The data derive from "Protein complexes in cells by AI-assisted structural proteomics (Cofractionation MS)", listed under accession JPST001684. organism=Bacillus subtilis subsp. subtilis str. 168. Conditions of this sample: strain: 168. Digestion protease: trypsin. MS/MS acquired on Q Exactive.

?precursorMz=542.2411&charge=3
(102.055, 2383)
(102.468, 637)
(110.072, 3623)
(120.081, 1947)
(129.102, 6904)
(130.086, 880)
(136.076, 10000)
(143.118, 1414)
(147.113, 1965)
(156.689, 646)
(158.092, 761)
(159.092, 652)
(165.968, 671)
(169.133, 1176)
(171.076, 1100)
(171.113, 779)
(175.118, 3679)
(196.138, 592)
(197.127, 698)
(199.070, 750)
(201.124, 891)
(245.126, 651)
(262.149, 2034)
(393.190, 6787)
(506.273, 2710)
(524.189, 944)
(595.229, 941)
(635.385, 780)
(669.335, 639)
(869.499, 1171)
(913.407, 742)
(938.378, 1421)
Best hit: ESGMHAVEDYIMSR [probable]
Modifications: none; Monoisotopic mass: 1623.7021 Da; Share of listed intensity explained: 64%; Backbone bonds with an ion: 6 of 13; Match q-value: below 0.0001; Protein match: Uncharacterized protein YwfO (ywfO, P39651); Protein positions: 212-225; Observed mass: 1623.701 Da; Residues whose order the peaks leave open: E1-V7, E8-D9
Marked peaks: 102.055 = a1 | 110.072 = imm H | 136.076 = imm Y | 143.118 = internal AV-CO | 158.092 = y1-NH3 | 171.113 = internal AV | 175.118 = y1 | 199.070 = b2-H2O | 245.126 = y2-NH3 | 262.149 = y2 | 393.190 = y3 | 506.273 = y4 | 524.189 = b5-H2O | 595.229 = b6-H2O | 669.335 = y5 | 913.407 = y7